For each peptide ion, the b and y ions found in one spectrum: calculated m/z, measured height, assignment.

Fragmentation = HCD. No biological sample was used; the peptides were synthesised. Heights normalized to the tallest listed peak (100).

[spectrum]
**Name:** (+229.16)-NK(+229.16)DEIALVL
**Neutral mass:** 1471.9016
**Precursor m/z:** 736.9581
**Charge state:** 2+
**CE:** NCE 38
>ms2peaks
• 565.335:100 (b6++)
• 473.274:44 (b4++)
• 621.877:40 (b7++)
• 529.816:39 (b5++)
• 671.411:7 (b8++)
• 231.170:6 (y2)
• 1129.662:3 (b6)
• 945.541:2 (b4)
• 1058.625:2 (b5)
• 344.213:1 (b1)
• 657.418:1 (y6)
• 816.498:1 (b3)
• 1242.746:1 (b7)

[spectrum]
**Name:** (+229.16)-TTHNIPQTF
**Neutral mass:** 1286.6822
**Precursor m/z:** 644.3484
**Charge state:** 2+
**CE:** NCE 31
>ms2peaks
• 796.451:100 (b5)
• 683.367:79 (b4)
• 492.245:42 (y4)
• 342.187:33 (b4++)
• 398.729:17 (b5++)
• 569.324:11 (b3)
• 511.285:10 (b7++)
• 267.134:5 (y2)
• 432.266:4 (b2)
• 447.256:4 (b6++)
• 166.086:3 (y1)
• 561.809:3 (b8++)
• 605.329:3 (y5)
• 1021.563:3 (b7)
• 331.218:2 (b1)
• 395.193:2 (y3)

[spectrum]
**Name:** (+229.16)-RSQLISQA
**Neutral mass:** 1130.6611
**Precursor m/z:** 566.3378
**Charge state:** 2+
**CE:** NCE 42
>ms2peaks
• 714.446:100 (b4)
• 357.727:72 (b4++)
• 601.362:56 (b3)
• 414.269:54 (b5++)
• 457.785:46 (b6++)
• 827.530:35 (b5)
• 473.303:27 (b2)
• 914.562:24 (b6)
• 521.814:21 (b7++)
• 386.271:15 (b1)
• 531.314:13 (y5)
• 218.114:8 (y2)
• 305.146:7 (y3)

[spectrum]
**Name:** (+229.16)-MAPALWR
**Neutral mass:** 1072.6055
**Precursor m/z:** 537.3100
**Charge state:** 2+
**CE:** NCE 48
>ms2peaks
• 175.119:100 (y1)
• 432.248:82 (b2)
• 361.211:74 (b1)
• 600.338:51 (b4)
• 529.301:17 (b3)
• 713.409:12 (y6)
• 642.372:11 (y5)
• 474.282:4 (y3)
• 545.319:3 (y4)

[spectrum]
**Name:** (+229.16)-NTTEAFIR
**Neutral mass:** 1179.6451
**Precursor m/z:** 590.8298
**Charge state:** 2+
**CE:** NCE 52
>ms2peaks
• 175.119:100 (y1)
• 675.351:70 (b4)
• 344.213:42 (b1)
• 445.261:31 (b2)
• 546.308:30 (b3)
• 506.309:15 (y4)
• 746.388:15 (b5)
• 288.203:11 (y2)
• 435.271:5 (y3)
• 635.351:3 (y5)
• 736.399:3 (y6)

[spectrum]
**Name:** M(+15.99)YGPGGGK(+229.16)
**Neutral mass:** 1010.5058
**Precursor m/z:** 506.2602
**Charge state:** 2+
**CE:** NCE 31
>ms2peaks
• 644.393:100 (y5)
• 701.414:82 (y6)
• 311.106:57 (b2)
• 322.700:49 (y5++)
• 351.211:42 (y6++)
• 368.127:38 (b3)
• 547.340:28 (y4)
• 490.319:26 (y3)
• 433.297:18 (y2)
• 376.276:8 (y1)
• 864.478:6 (y7)
• 432.742:2 (y7++)
• 522.202:2 (b5)

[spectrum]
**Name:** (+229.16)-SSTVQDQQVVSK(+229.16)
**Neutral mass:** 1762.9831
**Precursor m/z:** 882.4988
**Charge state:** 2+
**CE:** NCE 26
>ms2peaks
• 847.436:100 (b6)
• 917.562:63 (y6)
• 463.308:56 (y2)
• 1301.690:36 (b10)
• 562.376:33 (y3)
• 1202.621:29 (b9)
• 604.350:28 (b4)
• 732.409:24 (b5)
• 1032.589:24 (y7)
• 1160.647:21 (y8)
• 661.445:20 (y4)
• 1103.553:20 (b8)
• 376.276:19 (y1)
• 1447.795:14 (y11)
• 1388.722:13 (b11)
• 317.202:12 (b1)
• 975.494:12 (b7)
• 505.282:10 (b3)
• 789.503:9 (y5)
• 1259.716:9 (y9)
• 1360.763:8 (y10)
• 404.234:7 (b2)

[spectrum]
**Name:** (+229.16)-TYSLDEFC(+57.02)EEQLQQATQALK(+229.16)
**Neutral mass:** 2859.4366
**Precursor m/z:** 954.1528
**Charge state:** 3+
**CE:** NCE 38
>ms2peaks
• 376.276:100 (y1)
• 938.467:46 (b6)
• 489.360:43 (y2)
• 560.397:38 (y3)
• 809.424:38 (b5)
• 789.503:32 (y5)
• 1085.535:27 (b7)
• 860.540:24 (y6)
• 694.397:16 (b4)
• 688.456:14 (y4)
• 988.599:14 (y7)
• 581.313:11 (b3)
• 1245.566:11 (b8)
• 331.218:8 (b1)
• 494.281:8 (b2)
• 1116.657:5 (y8)
• 1374.609:5 (b9)
• 1503.651:5 (b10)